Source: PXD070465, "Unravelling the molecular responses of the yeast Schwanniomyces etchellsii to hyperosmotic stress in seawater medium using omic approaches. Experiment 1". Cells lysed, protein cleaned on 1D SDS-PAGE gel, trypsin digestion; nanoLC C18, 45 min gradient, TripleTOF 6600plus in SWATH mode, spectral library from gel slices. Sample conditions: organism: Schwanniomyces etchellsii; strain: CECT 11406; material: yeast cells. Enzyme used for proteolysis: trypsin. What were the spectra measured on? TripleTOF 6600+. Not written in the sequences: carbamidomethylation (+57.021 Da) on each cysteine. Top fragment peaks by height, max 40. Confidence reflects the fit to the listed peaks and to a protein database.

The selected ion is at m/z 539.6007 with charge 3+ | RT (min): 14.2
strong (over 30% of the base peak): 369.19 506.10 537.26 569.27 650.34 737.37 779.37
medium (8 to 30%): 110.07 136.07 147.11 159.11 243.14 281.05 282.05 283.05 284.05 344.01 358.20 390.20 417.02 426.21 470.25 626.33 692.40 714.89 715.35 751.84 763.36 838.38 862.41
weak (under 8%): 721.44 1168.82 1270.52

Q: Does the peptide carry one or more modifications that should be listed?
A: No modifications to list.

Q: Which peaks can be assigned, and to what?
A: 110.07 [Imm-H], 136.07 [Imm-Y], 147.11 [y(1)], 369.19 [y(6)++], 390.20 [b(6)++], 537.26 [b(4)], 569.27 [y(4)], 650.34 [b(5)], 737.37 [y(6)], 779.37 [b(6)], 862.41 [b(7)-H2O]

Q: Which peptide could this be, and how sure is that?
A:
* HHYVLETPAMYQK (0.99)

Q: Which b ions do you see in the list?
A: b4, b5 and b6.

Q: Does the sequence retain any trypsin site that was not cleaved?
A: No missed cleavages.